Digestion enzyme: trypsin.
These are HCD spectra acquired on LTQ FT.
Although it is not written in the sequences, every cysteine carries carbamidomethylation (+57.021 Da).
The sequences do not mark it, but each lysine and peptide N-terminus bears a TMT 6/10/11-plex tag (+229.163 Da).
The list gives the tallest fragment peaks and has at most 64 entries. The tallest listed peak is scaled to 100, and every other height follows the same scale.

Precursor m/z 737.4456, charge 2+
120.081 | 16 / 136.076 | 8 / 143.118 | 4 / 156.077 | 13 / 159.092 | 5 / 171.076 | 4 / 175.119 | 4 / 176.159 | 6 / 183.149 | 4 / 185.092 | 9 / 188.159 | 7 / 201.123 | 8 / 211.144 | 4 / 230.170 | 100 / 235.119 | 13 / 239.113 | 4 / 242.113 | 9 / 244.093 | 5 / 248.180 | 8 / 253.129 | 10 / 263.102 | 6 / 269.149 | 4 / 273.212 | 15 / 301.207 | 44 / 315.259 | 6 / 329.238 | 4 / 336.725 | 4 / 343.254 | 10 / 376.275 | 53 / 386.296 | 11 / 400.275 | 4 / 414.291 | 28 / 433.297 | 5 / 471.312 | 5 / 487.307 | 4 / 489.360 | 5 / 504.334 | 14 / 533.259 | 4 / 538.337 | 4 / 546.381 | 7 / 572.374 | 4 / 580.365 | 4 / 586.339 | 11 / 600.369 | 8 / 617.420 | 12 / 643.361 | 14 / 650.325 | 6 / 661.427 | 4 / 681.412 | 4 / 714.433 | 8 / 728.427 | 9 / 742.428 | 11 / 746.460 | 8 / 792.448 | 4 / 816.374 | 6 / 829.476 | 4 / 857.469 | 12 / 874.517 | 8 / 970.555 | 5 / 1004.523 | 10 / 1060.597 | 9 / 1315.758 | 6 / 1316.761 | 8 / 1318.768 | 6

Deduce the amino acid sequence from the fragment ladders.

Precursor at m/z 737.4456 and 2+, hence neutral mass 1472.877 Da.

y ladder, read from the C-terminal end, beginning with water plus a proton (19.018):
y1 376.275: +357.257 = K(+229.16)
y2 504.334: +128.059 = Q
y3 617.420: +113.086 = L/I
y4 746.460: +129.040 = E
y5 874.517: +128.057 = Q
y6 1060.597: +186.080 = W
Taking the last y ion from MH+ leaves 413.29 = tentatively A + L/I, after taking off the terminal +229.16, order unknown

b ions read from the N-terminal end; the starting point is a proton (1.007):
b1 301.207: +300.200 = A with the terminal +229.16
b2 414.291: +113.084 = L/I
b3 600.369: +186.078 = W
b4 728.427: +128.058 = Q
b5 857.469: +129.042 = E
b6 970.555: +113.086 = L/I
Between the last b ion and the whole peptide (MH+ - H2O): 485.32 = tentatively K(+229.16) + Q, order unknown

The spectrum matches AIWQELQK, whose calculated mass is 1472.876 Da. Note that the steps do not separate L from I.

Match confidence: 0.99
Annotation:
cleaved tag	230.170
y1+	376.275
b1+	301.207
b2+	414.291
a1+	273.212
y2+	504.334
b5+	857.469
y3+	617.420
a2+	386.296
y6+	1060.597
b4+	728.427
b3+	600.369
y4+	746.460
y5+	874.517
b6+	970.555
imm(W)	159.092
a5+	829.476
y2-NH3+	487.307
a3+	572.374